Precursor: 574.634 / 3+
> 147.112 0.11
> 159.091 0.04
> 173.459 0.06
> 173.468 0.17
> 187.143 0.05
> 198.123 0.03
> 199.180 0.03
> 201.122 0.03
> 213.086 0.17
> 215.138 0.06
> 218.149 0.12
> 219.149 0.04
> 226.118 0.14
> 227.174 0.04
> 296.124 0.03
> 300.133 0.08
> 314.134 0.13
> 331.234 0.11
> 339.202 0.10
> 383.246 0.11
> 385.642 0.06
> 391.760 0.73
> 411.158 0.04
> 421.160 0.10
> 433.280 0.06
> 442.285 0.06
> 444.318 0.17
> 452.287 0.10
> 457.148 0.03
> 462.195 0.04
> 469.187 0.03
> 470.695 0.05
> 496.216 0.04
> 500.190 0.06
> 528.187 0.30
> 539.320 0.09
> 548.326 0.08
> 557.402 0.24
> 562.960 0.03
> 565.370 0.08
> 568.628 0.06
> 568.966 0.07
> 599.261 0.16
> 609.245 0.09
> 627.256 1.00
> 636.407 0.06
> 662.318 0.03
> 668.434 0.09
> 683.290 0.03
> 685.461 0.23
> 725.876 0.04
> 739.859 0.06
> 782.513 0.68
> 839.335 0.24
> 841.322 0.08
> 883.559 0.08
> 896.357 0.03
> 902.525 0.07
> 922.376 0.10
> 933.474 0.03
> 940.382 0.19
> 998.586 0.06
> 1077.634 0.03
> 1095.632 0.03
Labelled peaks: 147.112 -> y1, 218.149 -> y2, 331.234 -> y3, 444.318 -> y4, 557.402 -> y5, 685.461 -> y6, 782.513 -> y7, 391.760 -> y7²⁺, 883.559 -> y8, 442.285 -> y8²⁺, 998.586 -> y9, 1095.632 -> y10, 548.326 -> y10²⁺, 457.148 -> b4, 528.187 -> b5, 627.256 -> b6, 314.134 -> b6²⁺, 839.335 -> b8, 940.382 -> b9, 470.695 -> b9²⁺, 201.122 -> y2-NH3, 668.434 -> y6-NH3, 383.246 -> y7-NH3²⁺, 433.280 -> y8-H2O²⁺, 1077.634 -> y10-H2O, 539.320 -> y10-H2O²⁺, 609.245 -> b6-H2O, 922.376 -> b9-H2O, 500.190 -> a5, 599.261 -> a6, 568.628 -> precursor-H2O³⁺, 198.123 -> internal PQ-CO, 199.180 -> internal IL-CO, 213.086 -> internal PD, 226.118 -> internal PQ, 227.174 -> internal IL, 339.202 -> internal PQI, 452.287 -> internal PQIL, 469.187 -> internal C(cm)HAV, 565.370 -> internal PQILL, 636.407 -> internal PQILLA, 568.966 -> precursor-H2O³⁺+i
Putative peptide: GTC(cm)HAVPDTPQILLAK [99%]
PTMs: carboxymethylation on C3 | Monoisotopic mass: 1720.8818 Da | Explained intensity: 84% | Backbone bonds with an ion: 12 of 15 | Stretches of unproven order: G1-H4

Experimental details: Material from Sus scrofa was analysed. Sample details: material: vocal fold; treatment: native (not decellularized). Proteolysis was carried out with trypsin. Instrument: Orbitrap Fusion.